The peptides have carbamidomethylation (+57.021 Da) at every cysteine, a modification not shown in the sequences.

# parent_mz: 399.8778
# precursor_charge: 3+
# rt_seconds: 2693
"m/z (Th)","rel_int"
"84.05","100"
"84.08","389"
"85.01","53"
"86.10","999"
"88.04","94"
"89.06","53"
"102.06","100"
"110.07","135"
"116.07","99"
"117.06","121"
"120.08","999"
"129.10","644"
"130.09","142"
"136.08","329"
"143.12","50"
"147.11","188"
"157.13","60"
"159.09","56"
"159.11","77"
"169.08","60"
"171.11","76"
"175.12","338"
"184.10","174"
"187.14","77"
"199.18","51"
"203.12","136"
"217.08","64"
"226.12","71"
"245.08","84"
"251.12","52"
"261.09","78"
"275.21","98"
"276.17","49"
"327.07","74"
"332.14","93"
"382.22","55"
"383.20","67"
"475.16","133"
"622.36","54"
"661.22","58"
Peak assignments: 147.11 (y1+); 275.21 (y2+); 622.36 (y5+); 129.10 (y1-H2O+); 130.09 (y1-NH3+); 84.05 (Imm-E-H2O); 84.08 (Imm-K-NH3); 86.10 (Imm-L/I); 88.04 (Imm-D); 102.06 (Imm-E); 120.08 (Imm-F)
Proposed peptide: FDEAIEAFKK (confidence 90%)
Mods: none
Molecular formula: C56H84N12O17
Calculated monoisotopic mass: 1196.6077 Da
Precursor error: +3.2 ppm
Intensity explained: 57%
Bonds covered: 3 of 9
From protein: Uncharacterized protein (KsCSTR_36770, Q1Q6D5)
Organism: Kuenenia stuttgartiensis
Precursor neutral mass: 1196.612 Da
Order not shown by the fragments: F1-I5, E6-F8

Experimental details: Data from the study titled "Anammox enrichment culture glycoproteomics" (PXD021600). The study covers Candidatus Kuenenia stuttgartensis and Candidatus Brocadia sapporoensis. The study characterises the surface-layer protein glycosylation of anammox bacteria, mainly Ca. Kuenenia stuttgartiensis, using a new untargeted glycoproteomics approach that bins glycan masses from high-resolution shotgun proteomics data. Enrichment culture biomass and a gel-isolated putative surface-layer protein of Ca. Brocadia sapporoensis were analysed. Recorded for this sample: material: enrichment culture biomass. enzyme=trypsin. Data were collected with HCD fragmentation on Q Exactive.